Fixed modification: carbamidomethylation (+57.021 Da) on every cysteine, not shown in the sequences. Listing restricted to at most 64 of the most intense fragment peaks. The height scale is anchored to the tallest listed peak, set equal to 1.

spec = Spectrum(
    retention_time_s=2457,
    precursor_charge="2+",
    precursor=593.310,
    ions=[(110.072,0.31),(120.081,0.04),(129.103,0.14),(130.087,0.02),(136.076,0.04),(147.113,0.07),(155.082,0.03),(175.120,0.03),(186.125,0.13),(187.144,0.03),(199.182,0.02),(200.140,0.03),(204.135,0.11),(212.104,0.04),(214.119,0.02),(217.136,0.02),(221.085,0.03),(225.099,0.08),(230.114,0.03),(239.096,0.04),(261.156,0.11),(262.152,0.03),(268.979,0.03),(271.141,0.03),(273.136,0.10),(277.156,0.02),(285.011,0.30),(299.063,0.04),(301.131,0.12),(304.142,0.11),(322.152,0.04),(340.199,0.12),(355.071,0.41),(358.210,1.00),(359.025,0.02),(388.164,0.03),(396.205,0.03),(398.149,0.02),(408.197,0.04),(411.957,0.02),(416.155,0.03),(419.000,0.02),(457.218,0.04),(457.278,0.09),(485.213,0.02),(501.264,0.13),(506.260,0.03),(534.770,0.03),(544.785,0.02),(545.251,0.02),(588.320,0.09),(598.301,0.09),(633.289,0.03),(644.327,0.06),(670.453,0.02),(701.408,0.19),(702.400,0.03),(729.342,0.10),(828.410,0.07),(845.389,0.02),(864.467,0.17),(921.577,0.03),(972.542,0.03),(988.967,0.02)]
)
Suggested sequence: PSHYLMVPGGK
P(correct): 99%
Next best: none
Elemental formula: C54H84N14O14S | Neutral mass: 1184.605 Da | Stretches of unproven order: none
Interpreted peaks: 110.072 [immonium H], 129.103 [y1-H2O], 130.087 [y1-NH3], 136.076 [immonium Y], 147.113 [y1], 155.082 [internal-PG], 186.125 [y2-H2O], 204.135 [y2], 212.104 [internal-PGG], 225.099 [internal-SH], 261.156 [y3], 273.136 [internal-HY-CO], 277.156 [internal-YL], 301.131 [internal-HY], 304.142 [b3-H2O], 322.152 [b3], 340.199 [y4-H2O], 358.210 [y4], 388.164 [internal-SHY], 408.197 [internal-YLM], 457.218 [a4], 457.278 [y5], 485.213 [b4], 501.264 [y9++], 544.785 [y10++], 588.320 [y6], 598.301 [b5], 701.408 [y7], 729.342 [b6], 828.410 [b7], 864.467 [y8]

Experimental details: Sample source (organism): Homo sapiens. These are HCD spectra.